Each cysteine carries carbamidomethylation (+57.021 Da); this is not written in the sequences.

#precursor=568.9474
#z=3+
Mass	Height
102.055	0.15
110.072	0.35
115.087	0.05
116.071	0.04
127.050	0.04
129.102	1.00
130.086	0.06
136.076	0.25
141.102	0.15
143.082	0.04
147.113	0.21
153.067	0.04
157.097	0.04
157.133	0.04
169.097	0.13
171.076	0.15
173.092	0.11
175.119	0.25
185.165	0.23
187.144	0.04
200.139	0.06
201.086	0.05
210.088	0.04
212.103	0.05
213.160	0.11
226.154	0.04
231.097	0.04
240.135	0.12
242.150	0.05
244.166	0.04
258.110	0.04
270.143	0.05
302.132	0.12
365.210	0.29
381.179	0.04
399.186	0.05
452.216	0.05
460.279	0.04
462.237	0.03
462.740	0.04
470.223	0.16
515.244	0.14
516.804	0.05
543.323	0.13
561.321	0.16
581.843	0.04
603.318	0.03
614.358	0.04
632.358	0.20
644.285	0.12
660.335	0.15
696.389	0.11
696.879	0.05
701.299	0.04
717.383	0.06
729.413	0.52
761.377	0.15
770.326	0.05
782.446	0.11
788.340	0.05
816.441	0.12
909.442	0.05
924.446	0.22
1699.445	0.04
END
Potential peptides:
1. KEEGAEGSTSPATEALK, very strong
Mass error: -0.6 ppm
Intensity explained: 49%
Backbone bonds with an ion: 10 of 16
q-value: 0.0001
Organism: Neurospora crassa
Neutral mass: 1703.820 Da
Order taken from the database: K1-A5, E14-L16
Fragment ions: 102.055 imm(E), 129.102 y_1-H2O, 130.086 y_1-NH3, 147.113 y_1, 240.135 b_2-H2O, 258.110 internal EGA, 270.143 internal PAT, 302.132 internal ATE, 365.210 y_7^2, 399.186 internal PATE, 460.279 y_4, 470.223 internal PATEA, 515.244 b_5, 561.321 y_5, 632.358 y_6, 644.285 b_6, 701.299 b_7, 729.413 y_7, 770.326 b_8-H2O, 788.340 b_8, 816.441 y_8

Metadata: The specimen is from Neurospora crassa. Experimental condition: strain: FGSC 2489; genotype: wild type; medium: Vogel's salts, pre-grown on 2% sucrose; treatment: glucomannodextrins; dose: 2 mM; time: 2 minute. Proteolytic enzyme: trypsin. Measurements were performed with Q Exactive as the instrument.